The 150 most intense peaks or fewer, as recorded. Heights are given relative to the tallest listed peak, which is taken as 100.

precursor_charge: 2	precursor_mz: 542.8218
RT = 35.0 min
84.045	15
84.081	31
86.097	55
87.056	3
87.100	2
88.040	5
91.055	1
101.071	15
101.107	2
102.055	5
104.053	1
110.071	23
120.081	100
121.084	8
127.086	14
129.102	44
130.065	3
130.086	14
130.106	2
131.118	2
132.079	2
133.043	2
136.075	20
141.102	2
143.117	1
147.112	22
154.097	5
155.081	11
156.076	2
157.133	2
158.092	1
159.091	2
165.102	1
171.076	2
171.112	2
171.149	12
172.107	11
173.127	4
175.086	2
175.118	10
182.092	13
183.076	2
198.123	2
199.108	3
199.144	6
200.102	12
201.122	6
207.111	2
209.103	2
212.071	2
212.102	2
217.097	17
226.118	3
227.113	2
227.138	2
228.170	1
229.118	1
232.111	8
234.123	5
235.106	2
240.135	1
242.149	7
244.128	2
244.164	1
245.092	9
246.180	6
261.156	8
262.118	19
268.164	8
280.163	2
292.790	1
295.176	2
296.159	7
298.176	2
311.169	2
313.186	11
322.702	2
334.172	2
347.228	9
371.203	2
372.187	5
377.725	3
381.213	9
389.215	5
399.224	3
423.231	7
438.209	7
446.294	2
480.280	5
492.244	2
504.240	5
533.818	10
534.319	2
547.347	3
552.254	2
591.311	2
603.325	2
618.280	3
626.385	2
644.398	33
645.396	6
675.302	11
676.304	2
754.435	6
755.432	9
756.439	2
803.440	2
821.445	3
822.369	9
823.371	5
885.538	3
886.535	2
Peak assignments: immonium Q-17 = 84.045, immonium K-17 = 84.081, immonium L/I = 86.097, immonium L/I 13C = 87.100, a1 = 101.071, immonium K = 101.107, y1-18 = 129.102, y1-17 = 130.086, y1-18 13C = 130.106, y1 = 147.112, a2 = 172.107, b2-18 = 182.092, b2-17 = 183.076, b2 = 200.102, y2-18 = 228.170, y2 = 246.180, internal PTV-18 = 280.163, b3-18 = 295.176, b3-17 = 296.159, internal PTV = 298.176, b3 = 313.186, y6^2+ = 322.702, y3 = 347.228, y7-18^2+ = 377.725, internal PTVT = 399.224, b4-18 = 423.231, y4 = 446.294, parent-18^2+ = 533.818, parent-18^2+ 13C = 534.319, y5 = 547.347, y6-18 = 626.385, y6 = 644.398, y6 13C = 645.396, y7-17 = 755.432, y7-17 13C = 756.439, b8-18 = 821.445, y8 = 885.538, y8 13C = 886.535
ID: QAIQPTVTVK - near certain, 99%
Molecular formula: C48H85N13O15
Calculated monoisotopic mass: 1083.6288 Da
Precursor mass error: +0.2 ppm
Matched intensity: 45%
Backbone bonds with an ion: 8 of 9
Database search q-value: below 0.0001
Order not shown by the fragments: Q1-A2

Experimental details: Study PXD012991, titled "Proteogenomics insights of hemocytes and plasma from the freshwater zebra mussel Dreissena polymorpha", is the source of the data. Species sampled: Dreissena polymorpha. Proteins were proteolysed with trypsin. The instrument used was Q Exactive.